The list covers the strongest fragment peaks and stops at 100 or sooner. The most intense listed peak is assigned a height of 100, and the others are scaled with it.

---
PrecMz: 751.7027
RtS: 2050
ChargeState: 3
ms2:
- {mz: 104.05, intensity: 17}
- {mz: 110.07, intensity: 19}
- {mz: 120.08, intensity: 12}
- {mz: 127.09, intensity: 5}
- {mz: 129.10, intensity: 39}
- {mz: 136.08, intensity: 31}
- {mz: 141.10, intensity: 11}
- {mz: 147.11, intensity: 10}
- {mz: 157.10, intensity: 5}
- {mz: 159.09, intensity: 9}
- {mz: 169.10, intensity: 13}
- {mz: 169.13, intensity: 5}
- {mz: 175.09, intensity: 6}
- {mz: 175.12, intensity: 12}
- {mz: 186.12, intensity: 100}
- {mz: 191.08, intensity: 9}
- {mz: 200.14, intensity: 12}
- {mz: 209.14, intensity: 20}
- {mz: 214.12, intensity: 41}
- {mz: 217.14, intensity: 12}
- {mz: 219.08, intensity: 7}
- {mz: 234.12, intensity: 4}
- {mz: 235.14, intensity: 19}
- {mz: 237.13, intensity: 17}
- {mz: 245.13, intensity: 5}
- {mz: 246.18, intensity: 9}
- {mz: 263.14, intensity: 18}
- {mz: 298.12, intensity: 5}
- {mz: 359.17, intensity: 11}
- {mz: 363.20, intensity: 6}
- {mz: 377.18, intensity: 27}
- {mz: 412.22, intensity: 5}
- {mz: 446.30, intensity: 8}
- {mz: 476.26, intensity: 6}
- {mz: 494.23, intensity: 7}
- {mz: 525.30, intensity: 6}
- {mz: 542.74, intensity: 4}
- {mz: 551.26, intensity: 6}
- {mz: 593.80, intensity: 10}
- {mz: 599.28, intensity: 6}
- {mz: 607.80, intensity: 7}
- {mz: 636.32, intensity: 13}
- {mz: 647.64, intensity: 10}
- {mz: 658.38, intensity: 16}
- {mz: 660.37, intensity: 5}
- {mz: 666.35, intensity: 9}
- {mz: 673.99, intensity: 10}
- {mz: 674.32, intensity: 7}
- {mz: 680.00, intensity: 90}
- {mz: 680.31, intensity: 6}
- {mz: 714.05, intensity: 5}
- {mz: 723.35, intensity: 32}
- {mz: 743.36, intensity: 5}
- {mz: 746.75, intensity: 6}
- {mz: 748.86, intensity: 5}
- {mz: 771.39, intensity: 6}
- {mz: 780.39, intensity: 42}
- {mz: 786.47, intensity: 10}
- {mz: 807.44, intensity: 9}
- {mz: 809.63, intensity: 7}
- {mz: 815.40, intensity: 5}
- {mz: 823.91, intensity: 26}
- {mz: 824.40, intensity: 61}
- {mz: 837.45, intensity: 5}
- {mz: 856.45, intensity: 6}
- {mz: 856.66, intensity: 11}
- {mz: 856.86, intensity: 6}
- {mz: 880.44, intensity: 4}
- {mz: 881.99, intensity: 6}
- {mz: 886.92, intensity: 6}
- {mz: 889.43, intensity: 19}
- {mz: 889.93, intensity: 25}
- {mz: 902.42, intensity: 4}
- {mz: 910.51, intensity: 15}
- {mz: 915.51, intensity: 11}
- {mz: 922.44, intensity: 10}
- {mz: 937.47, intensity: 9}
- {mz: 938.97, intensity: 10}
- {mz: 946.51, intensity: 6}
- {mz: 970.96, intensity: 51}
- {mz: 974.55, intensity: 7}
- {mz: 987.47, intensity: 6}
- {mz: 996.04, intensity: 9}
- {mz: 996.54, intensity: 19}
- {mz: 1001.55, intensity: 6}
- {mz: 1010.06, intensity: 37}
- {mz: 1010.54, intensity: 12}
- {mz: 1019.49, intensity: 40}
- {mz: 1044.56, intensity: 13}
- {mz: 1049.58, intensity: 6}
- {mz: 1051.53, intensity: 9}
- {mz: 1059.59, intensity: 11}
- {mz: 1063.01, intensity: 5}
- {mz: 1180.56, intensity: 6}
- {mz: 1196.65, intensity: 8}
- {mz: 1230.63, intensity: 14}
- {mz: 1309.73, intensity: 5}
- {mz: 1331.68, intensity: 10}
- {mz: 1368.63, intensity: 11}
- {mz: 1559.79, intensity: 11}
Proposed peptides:
#1 NVYVMSPMTWEEKPDSIVK: 99%
PTMs: none | Formula: C101H157N23O31S2 | Error: +0.2 ppm | Cleavages seen: 14 of 18 | Residues the ladder does not order: N1-V2, P7-M8, P14-D15, S16-I17
Fragment matches: 186.12 a2, 780.39 y13++, 214.12 b2, 129.10 y1-H2O, 723.35 y12-NH3++, 136.08 Y immonium, 377.18 b3, 823.91 y14++, 889.93 y15++ M+1, 889.43 y15++, 104.05 M immonium, 658.38 y6, 1230.63 y10, 1044.56 y9, 915.51 y8, 1559.79 y13, 359.17 b3-H2O, 147.11 y1, 786.47 y7, 938.97 y16++, 1331.68 y11, 159.09 W immonium, 666.35 y11++, 246.18 y2, 446.30 y4, 771.39 y13-H2O++, 815.40 y14-NH3++
Likely co-fragmented peptide: HVAQGPLTAALFNKFLKEDR [z=3] - 175.12 y1, 237.13 b2, 660.37 y5, 807.44 y6, 946.51 b10, 1049.58 y8, 1059.59 b11, 1309.73 y10

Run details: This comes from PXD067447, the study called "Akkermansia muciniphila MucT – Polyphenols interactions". organism=Akkermansia muciniphila ATCC BAA-835. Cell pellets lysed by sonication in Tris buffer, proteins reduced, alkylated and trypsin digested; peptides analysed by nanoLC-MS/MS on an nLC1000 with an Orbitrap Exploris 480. Sample details: strain: MucT (ATCC BAA-835); material: cells; medium: basal medium; treatment: vehicle control; time: 21 h. The digesting enzyme was trypsin. Tandem mass spectra were obtained on Orbitrap Exploris 480 by means of HCD fragmentation.